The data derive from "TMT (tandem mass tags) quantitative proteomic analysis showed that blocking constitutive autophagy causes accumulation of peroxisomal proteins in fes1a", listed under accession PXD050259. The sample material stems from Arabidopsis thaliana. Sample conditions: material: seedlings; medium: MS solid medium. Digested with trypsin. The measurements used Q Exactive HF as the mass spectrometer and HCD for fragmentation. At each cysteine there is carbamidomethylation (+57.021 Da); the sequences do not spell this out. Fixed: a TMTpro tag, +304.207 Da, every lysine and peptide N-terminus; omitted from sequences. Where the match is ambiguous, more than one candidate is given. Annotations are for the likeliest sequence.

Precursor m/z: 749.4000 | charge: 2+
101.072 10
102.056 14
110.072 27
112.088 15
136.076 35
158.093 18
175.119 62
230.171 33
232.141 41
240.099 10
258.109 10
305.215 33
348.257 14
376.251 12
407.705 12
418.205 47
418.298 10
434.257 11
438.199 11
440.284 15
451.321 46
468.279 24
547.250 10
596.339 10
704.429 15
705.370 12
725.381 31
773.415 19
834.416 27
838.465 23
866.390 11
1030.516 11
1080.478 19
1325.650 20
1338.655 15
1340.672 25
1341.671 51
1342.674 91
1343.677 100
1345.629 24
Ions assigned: y1+ = 175.119, y4+ = 418.205, y2+ = 232.141, immonium Y = 136.076, intact tag = 305.215, b3+ = 725.381, b1+ = 468.279, b4+ = 838.465, y7+ = 773.415, y1-NH3+ = 158.093, a1+ = 440.284, immonium R-NH3 = 112.088, immonium E = 102.056, y9+ = 1030.516, y5+ = 547.250, b2+ = 596.339, immonium Q = 101.072
Rank 1: YQEIIEGEGR
Probability correct: 99%
Chemical formula: C59[13C]7H105N15[15N]2O22
Precursor mass error: +3.9 ppm
Explained intensity: 41%
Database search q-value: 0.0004
Residues the ladder does not order: G7-E8